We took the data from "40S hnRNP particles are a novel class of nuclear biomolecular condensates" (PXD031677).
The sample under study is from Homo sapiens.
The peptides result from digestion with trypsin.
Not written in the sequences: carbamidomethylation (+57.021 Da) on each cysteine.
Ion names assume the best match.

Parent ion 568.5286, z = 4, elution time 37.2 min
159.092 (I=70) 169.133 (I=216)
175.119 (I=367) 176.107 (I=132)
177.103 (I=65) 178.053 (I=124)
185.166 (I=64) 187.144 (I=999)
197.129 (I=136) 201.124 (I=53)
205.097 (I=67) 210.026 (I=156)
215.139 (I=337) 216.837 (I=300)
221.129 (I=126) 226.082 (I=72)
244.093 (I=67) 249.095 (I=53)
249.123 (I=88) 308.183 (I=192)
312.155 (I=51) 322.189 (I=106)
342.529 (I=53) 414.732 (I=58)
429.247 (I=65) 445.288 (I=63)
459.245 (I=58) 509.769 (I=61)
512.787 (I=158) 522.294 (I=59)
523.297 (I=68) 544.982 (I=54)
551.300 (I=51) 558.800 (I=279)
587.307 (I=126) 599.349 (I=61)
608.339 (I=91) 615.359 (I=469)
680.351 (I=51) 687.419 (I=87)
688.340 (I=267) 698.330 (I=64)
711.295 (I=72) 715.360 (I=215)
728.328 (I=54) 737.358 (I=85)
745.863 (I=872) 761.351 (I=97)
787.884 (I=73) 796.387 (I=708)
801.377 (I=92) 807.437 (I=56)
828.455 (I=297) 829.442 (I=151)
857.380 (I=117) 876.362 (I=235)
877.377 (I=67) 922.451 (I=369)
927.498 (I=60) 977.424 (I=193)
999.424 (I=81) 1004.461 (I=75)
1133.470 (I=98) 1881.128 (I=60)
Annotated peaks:
m/z 175.119: y1
m/z 221.129: a2
m/z 249.123: b2
m/z 322.189: y2
m/z 414.732: y6(2+)
m/z 459.245: y3
m/z 512.787: y8(2+)
m/z 587.307: y4
m/z 698.330: y5-NH3
m/z 715.360: y5
m/z 828.455: y6
m/z 857.380: b7
m/z 927.498: y7
m/z 1004.461: b8
m/z 1133.470: b9
Interpretation: FTYRSDSFENPVLQQHFR (prob. 0.99)
PTMs: none
Molecular formula: C103H147N29O30
Matched intensity: 20%
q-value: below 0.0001
Source protein: X-ray repair cross-complementing protein 6 (XRCC6, P12956)
Species: Homo sapiens
Residues whose order the peaks leave open: F1-T2, Y3-S7